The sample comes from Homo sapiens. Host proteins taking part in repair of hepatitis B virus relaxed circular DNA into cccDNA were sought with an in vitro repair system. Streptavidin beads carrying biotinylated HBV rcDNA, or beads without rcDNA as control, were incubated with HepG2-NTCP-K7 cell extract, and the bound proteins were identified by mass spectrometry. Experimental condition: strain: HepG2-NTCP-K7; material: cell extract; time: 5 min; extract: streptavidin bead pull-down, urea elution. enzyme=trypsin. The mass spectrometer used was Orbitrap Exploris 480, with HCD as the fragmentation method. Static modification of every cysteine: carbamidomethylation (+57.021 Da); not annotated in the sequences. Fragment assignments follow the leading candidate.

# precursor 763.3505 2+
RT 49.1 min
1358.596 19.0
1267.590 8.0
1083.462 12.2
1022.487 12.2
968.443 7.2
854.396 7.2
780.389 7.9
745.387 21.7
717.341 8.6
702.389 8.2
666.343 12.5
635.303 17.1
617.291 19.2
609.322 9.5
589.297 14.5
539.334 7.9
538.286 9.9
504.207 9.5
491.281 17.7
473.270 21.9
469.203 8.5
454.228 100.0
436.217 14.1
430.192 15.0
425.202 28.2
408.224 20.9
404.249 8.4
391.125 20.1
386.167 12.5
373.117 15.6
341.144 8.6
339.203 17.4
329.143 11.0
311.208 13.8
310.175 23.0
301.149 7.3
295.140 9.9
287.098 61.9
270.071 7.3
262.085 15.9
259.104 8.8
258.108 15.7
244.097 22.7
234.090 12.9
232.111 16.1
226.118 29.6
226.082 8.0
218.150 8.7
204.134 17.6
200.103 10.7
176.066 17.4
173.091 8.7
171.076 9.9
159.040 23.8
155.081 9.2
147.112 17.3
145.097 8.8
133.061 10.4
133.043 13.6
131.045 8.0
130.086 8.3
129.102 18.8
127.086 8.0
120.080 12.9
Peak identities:
* 147.112 = y1
* 204.134 = y2
* 404.249 = y4
* 491.281 = y5
* 780.389 = y7
* 1022.487 = y9
* 262.085 = b2
* 391.125 = b3
* 504.207 = b4
* 129.102 = y1-H2O
* 130.086 = y1-NH3
* 473.270 = y5-H2O
* 373.117 = b3-H2O
* 133.043 = a1
* 234.090 = a2
Sequences that fit:
1. CTELNQAW[Dioxidation]SSLGK (fairly confident)
Modified residues: dioxidation on W8; Monoisotopic mass: 1524.6879 Da; Source protein: Spectrin alpha chain, non-erythrocytic 1 (SPTAN1, Q13813); Residues: 1314-1326; Neutral mass: 1524.686 Da; Residues the ladder does not order: C1-T2, N5-Q6, A7-W8, S10-L11